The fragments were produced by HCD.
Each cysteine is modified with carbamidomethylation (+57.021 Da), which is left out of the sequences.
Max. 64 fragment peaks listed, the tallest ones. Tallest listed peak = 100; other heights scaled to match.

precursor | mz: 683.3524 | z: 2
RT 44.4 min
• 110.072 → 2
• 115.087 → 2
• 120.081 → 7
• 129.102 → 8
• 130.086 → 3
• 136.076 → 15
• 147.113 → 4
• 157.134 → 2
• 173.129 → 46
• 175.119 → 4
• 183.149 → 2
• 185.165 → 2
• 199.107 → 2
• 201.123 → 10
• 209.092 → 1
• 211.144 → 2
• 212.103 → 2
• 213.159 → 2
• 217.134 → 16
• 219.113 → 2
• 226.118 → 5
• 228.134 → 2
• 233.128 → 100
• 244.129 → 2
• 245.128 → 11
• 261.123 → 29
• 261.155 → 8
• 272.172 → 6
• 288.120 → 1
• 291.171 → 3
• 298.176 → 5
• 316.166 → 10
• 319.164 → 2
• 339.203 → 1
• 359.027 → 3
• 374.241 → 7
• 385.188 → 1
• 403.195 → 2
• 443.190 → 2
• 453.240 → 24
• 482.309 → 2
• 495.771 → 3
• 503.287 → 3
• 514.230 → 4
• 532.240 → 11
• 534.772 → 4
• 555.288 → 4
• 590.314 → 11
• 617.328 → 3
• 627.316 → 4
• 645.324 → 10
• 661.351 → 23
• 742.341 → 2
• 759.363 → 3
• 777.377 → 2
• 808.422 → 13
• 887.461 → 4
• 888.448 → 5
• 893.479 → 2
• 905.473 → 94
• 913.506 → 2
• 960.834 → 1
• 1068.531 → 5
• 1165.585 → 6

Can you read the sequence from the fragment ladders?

Precursor m/z 683.3524 at 2+ works out to 1364.690 Da neutral mass.

Take water plus a proton (19.018) as the start and read the y series from the C-terminus:
y1 147.113: +128.095 = K
y2 261.155: +114.042 = N
y3 374.241: +113.086 = L/I
y4 503.287: +129.046 = E
y5 590.314: +87.027 = S
y6 661.351: +71.037 = A
y7 808.422: +147.071 = F
y8 905.473: +97.051 = P
y9 1068.531: +163.058 = Y
y10 1165.585: +97.054 = P
What remains between the final y ion and the whole peptide (MH+)? 200.11 = possibly L/I + S, or T + V (order not shown)

b ladder as read from the N-terminus, with a proton (1.007) as the base:
b2 201.123: +200.116 = possibly L/I + S, or T + V (order not shown)
b3 298.176: +97.053 = P

These steps get as far as [200.116 Da]PYPFASELNK, leaving the gaps open. L stands for leucine or isoleucine, which have the same mass.

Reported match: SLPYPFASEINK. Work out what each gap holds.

Gap 200.116 -> SL (200.116)
Total: 1364.698 Da calculated, 1364.690 Da from the precursor.

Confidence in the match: very high, 99%
Peak assignments: [(120.081, "F immonium"), (129.102, "y1-H2O"), (130.086, "y1-NH3"), (136.076, "Y immonium"), (147.113, "y1"), (173.129, "a2"), (183.149, "int(LP-CO)"), (201.123, "b2"), (211.144, "int(LP)"), (217.134, "int(PF-CO)"), (219.113, "int(FA)"), (228.134, "int(IN)"), (233.128, "int(PY-CO)"), (244.129, "y2-NH3"), (245.128, "int(PF)"), (261.123, "int(PY)"), (261.155, "y2"), (288.120, "int(ASE)"), (298.176, "b3"), (316.166, "int(PFA)"), (374.241, "y3"), (403.195, "int(PFAS)"), (453.240, "y8^2"), (503.287, "y4"), (532.240, "int(PFASE)"), (534.772, "y9^2"), (590.314, "y5"), (645.324, "int(PFASEI)"), (661.351, "y6"), (808.422, "y7"), (887.461, "y8-H2O"), (888.448, "y8-NH3"), (905.473, "y8"), (1068.531, "y9"), (1165.585, "y10")]